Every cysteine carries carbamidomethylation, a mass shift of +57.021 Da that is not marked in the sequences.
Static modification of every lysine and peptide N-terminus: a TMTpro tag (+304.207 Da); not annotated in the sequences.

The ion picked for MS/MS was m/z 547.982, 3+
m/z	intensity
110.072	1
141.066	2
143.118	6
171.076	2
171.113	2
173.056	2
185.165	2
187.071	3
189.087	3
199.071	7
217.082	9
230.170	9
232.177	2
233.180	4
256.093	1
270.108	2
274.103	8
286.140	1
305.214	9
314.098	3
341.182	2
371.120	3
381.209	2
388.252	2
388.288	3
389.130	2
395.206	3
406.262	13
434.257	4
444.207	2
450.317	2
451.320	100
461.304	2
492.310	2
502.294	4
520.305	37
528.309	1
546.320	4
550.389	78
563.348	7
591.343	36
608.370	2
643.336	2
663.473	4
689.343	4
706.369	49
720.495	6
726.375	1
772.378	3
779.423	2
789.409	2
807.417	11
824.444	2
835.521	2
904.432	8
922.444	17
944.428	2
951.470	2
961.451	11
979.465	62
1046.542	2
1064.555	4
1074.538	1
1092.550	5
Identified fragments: 451.32 is y1 +K, 550.39 is y2 +V, 663.47 is y3 +L, 720.50 is y4 +G, 835.52 is y5 +D, 406.26 is b1 +T, 520.31 is b2 +N, 591.34 is b3 +A, 706.37 is b4 +D, 807.42 is b5 +T, 922.44 is b6 +D, 979.47 is b7 +G, 1092.55 is b8 +L, 502.29 is b2-H2O, 689.34 is b4-NH3, 789.41 is b5-H2O, 904.43 is b6-H2O, 961.45 is b7-H2O, 1074.54 is b8-H2O, 492.31 is a2, 563.35 is a3, 779.42 is a5, 951.47 is a7, 1064.56 is a8, 143.12 is int GL-CO, 171.11 is int GL, 173.06 is int DG, 187.07 is int AD, 189.09 is int DT-CO, 199.07 is int DT-H2O, 217.08 is int DT, 256.09 is int TDG-H2O, 274.10 is int TDG, 286.14 is int DGL, 389.13 is int DTDG, 305.21 is tag ion
Possible peptides:
* TNADTDGLVK | confident, 99%
Modifications: only the fixed ones
Elemental formula: C58[13C]14H122N14[15N]4O24
Explained intensity: 88%
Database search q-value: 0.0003
Protein match: Dihydrolipoyl dehydrogenase (DLD, A0A9F5JBR0)
Location: 424-433
Species: Python bivittatus

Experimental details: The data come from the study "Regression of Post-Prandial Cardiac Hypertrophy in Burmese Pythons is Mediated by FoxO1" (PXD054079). Sample species: Python bivittatus. Sample conditions: material: heart ventricle tissue; mixed: pooled feeding timepoints (TMT multiplex). For digestion, trypsin was used. The data come from Q Exactive HF-X. Fragment peaks have been charge-reduced to 1+ wherever their charge could be determined.